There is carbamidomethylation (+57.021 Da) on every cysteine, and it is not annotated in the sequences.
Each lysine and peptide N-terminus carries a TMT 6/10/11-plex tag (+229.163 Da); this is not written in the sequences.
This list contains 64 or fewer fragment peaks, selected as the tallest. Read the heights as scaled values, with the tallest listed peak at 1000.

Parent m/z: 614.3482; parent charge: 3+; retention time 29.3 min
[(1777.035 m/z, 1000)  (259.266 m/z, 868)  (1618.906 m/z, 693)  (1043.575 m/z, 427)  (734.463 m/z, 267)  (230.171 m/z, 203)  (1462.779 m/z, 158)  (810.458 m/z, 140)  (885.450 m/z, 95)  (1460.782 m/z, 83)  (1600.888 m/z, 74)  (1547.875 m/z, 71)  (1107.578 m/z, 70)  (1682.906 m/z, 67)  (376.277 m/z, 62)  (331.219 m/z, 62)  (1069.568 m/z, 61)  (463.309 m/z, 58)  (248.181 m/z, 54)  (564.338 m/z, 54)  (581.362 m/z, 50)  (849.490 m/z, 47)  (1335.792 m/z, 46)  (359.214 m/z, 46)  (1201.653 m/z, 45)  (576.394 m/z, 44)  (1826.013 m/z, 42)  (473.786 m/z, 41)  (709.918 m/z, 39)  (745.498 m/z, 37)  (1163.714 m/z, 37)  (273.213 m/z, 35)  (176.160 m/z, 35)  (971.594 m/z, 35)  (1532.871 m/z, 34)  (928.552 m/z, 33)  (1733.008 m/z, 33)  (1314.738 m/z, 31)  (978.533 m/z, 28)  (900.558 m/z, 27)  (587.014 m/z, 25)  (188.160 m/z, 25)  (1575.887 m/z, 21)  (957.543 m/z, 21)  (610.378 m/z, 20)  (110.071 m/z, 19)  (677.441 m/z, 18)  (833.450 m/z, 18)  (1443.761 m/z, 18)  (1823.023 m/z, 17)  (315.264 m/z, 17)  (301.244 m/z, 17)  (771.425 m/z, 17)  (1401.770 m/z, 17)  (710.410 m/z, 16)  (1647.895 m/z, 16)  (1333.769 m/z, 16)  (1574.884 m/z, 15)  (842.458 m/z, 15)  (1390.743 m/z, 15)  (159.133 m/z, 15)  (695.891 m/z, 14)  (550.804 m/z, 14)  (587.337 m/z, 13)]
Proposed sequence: EM(ox)KEDGTLSK
Match confidence: 90%
Competing matches: none
Modified residues: oxidation on M2; Chemical formula: C70[13C]12H140N15[15N]3O26S; Calculated monoisotopic mass: 1840.0221 Da; Share of listed intensity explained: 26%; Stretches of unproven order: none
Fragment matches:
[(1777.035 m/z, 1000)[unassigned]  (259.266 m/z, 868)[unassigned]  (1618.906 m/z, 693)[unassigned]  (1043.575 m/z, 427)[b5-CH4SO]  (734.463 m/z, 267)[y5]  (230.171 m/z, 203)[cleaved tag]  (1462.779 m/z, 158)[unassigned]  (810.458 m/z, 140)[unassigned]  (885.450 m/z, 95)[unassigned]  (1460.782 m/z, 83)[unassigned]  (1600.888 m/z, 74)[unassigned]  (1547.875 m/z, 71)[unassigned]  (1107.578 m/z, 70)[b5]  (1682.906 m/z, 67)[unassigned]  (376.277 m/z, 62)[y1]  (331.219 m/z, 62)[a1]  (1069.568 m/z, 61)[unassigned]  (463.309 m/z, 58)[y2]  (248.181 m/z, 54)[unassigned]  (564.338 m/z, 54)[unassigned]  (581.362 m/z, 50)[unassigned]  (849.490 m/z, 47)[y6]  (1335.792 m/z, 46)[y8]  (359.214 m/z, 46)[b1]  (1201.653 m/z, 45)[b7-CH4SO]  (576.394 m/z, 44)[y3]  (1826.013 m/z, 42)[unassigned]  (473.786 m/z, 41)[unassigned]  (709.918 m/z, 39)[unassigned]  (745.498 m/z, 37)[unassigned]  (1163.714 m/z, 37)[unassigned]  (273.213 m/z, 35)[unassigned]  (176.160 m/z, 35)[unassigned]  (971.594 m/z, 35)[unassigned]  (1532.871 m/z, 34)[unassigned]  (928.552 m/z, 33)[b4-CH4SO]  (1733.008 m/z, 33)[unassigned]  (1314.738 m/z, 31)[b8-CH4SO]  (978.533 m/z, 28)[y7]  (900.558 m/z, 27)[unassigned]  (587.014 m/z, 25)[unassigned]  (188.160 m/z, 25)[unassigned]  (1575.887 m/z, 21)[unassigned]  (957.543 m/z, 21)[unassigned]  (610.378 m/z, 20)[unassigned]  (110.071 m/z, 19)[unassigned]  (677.441 m/z, 18)[y4]  (833.450 m/z, 18)[unassigned]  (1443.761 m/z, 18)[unassigned]  (1823.023 m/z, 17)[unassigned]  (315.264 m/z, 17)[unassigned]  (301.244 m/z, 17)[unassigned]  (771.425 m/z, 17)[unassigned]  (1401.770 m/z, 17)[b9-CH4SO]  (710.410 m/z, 16)[unassigned]  (1647.895 m/z, 16)[unassigned]  (1333.769 m/z, 16)[unassigned]  (1574.884 m/z, 15)[unassigned]  (842.458 m/z, 15)[unassigned]  (1390.743 m/z, 15)[unassigned]  (159.133 m/z, 15)[unassigned]  (695.891 m/z, 14)[unassigned]  (550.804 m/z, 14)[unassigned]  (587.337 m/z, 13)[unassigned]]

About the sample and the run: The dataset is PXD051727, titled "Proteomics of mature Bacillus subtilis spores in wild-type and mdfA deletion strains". The sample analysed here came from Bacillus subtilis PY79. Experimental condition: strain: PY79; material: mature spores; extract: high pH reversed-phase peptide fraction; fraction: 4. Proteins were cut into peptides with trypsin. Acquisition was done on Orbitrap Fusion.